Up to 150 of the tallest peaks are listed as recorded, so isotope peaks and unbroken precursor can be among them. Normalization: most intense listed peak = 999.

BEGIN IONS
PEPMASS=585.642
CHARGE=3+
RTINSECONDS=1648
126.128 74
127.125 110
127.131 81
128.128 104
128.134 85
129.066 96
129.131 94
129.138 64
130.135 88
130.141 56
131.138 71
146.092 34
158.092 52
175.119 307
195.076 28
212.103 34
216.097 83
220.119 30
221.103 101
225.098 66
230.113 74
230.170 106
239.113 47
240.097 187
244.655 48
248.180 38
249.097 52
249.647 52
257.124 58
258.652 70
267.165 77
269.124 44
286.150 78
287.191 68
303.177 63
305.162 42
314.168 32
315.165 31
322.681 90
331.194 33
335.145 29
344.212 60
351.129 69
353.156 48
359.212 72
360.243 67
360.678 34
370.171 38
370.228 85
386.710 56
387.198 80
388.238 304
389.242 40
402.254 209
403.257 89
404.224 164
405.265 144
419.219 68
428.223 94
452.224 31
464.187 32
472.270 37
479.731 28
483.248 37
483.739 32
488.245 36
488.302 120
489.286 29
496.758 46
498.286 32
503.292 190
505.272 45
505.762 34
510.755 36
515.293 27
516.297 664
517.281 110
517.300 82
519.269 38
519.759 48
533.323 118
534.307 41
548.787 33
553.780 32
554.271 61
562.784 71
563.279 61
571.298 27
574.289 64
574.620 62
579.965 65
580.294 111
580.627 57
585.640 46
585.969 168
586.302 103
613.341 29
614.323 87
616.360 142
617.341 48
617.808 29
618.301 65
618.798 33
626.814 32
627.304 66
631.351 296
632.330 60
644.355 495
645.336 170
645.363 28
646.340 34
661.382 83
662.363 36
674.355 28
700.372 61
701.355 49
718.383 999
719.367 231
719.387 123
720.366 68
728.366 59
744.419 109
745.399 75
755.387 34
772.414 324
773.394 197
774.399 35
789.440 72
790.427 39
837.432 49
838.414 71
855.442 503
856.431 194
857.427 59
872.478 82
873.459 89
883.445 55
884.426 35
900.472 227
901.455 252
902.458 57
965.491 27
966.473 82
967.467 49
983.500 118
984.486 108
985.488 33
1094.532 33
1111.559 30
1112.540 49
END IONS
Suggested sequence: (+229.16)-GTQQQQHSQVTQR
Posterior probability: 99%
Modifications: a TMT 6/10/11-plex tag on the N-terminus; Bonds covered: 12 of 12; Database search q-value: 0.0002; Observed mass: 1753.904 Da; Residues whose order the peaks leave open: none
Assigned peaks:
718.38 y6
516.30 b3
855.44 y7
644.36 b4
772.41 b5
175.12 y1
388.24 b2
631.35 y5
900.47 b6
503.29 y4
404.22 y3
616.36 a4
719.39 y6 M+1
488.30 a3
983.50 y8
580.29 precursor-NH3^3 M+1
127.13 reporter ion
744.42 a5
230.17 tag ion
128.13 reporter ion
129.13 reporter ion
428.22 y7^2
130.14 reporter ion
614.32 y5-NH3
128.13 reporter ion
370.23 b2-H2O
216.10 internal SQ
517.30 b3 M+1
966.47 y8-NH3
872.48 a6
127.13 reporter ion
387.20 y3-NH3
286.15 y2-NH3
230.11 internal TQ
126.13 reporter ion
131.14 reporter ion
838.41 y7-NH3
562.78 b8^2
419.22 y7-H2O^2
287.19 b1
360.24 a2
225.10 internal HS
618.30 b9-NH3^2
579.97 precursor-NH3^3
129.14 reporter ion
303.18 y2
700.37 y6-H2O
554.27 b8-NH3^2
257.12 internal QQ
580.63 precursor-NH3^3 M+2
130.14 reporter ion
883.45 b6-NH3
158.09 y1-NH3
837.43 y7-H2O
701.36 y6-NH3
353.16 internal QHS
585.64 precursor^3
389.24 b2 M+1
519.27 b7^2
483.25 y8-H2O^2
510.76 b7-NH3^2
212.10 internal TQ-H2O
755.39 b5-NH3
1094.53 y9-NH3
618.80 b9-NH3^2 M+1
626.81 b9^2
483.74 y8-NH3^2
553.78 b8-H2O^2
498.29 b3-H2O
452.22 internal HSQV
315.17 internal SQV
1111.56 y9
335.15 internal QHS-H2O
613.34 y5-H2O
617.81 b9-H2O^2
645.36 b4 M+1
965.49 y8-H2O

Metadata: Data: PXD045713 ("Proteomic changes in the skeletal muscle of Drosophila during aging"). Organism(s): Drosophila melanogaster. Conditions of this sample: run type: fraction series; strain: w1118; material: thorax (skeletal muscle), male; mixed conditions: age 1 week and 8 weeks; fraction: 1. Proteins were digested with trypsin. Fragmentation was carried out by HCD, with Orbitrap Fusion as the instrument.